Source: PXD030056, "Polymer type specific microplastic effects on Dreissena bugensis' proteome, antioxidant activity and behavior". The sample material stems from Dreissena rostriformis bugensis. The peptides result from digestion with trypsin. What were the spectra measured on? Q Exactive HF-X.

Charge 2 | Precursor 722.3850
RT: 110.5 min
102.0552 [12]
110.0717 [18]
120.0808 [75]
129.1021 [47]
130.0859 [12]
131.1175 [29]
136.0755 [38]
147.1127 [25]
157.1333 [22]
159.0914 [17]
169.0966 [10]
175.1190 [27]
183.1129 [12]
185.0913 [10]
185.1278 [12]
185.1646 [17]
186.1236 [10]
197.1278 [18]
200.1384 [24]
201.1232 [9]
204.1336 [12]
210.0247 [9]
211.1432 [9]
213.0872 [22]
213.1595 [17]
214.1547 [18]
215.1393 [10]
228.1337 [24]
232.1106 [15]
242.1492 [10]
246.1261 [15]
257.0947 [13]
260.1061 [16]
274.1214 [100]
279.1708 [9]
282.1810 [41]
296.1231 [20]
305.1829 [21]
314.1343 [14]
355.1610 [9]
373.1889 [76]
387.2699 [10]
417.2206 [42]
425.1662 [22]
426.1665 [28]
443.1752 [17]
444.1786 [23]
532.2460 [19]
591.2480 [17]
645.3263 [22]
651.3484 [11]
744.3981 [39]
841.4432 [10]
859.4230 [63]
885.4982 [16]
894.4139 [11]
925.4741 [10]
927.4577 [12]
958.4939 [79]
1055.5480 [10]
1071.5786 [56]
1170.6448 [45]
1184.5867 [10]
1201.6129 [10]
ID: LC(cam)VIVDVIDQNR
Est. probability: 99%
Next best: n/a
Modifications: carbamidomethylation on C2 | Molecular formula: C61H106N18O20S | Calculated mass: 1442.7551 Da | Mass error: +0.2 ppm | Matched intensity: 39% | Bonds covered: 9 of 11 | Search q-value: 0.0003 | Order not fixed by the main ion series: L1-C2, Q10-N11
Ion assignments: y1 175.1190, a2 246.1261, b2 274.1214, b3 373.1889, y3 417.2206, y4 532.2460, y5 645.3263, y6 744.3981, y7 859.4230, y8 958.4939, y9 1071.5786, y10 1170.6448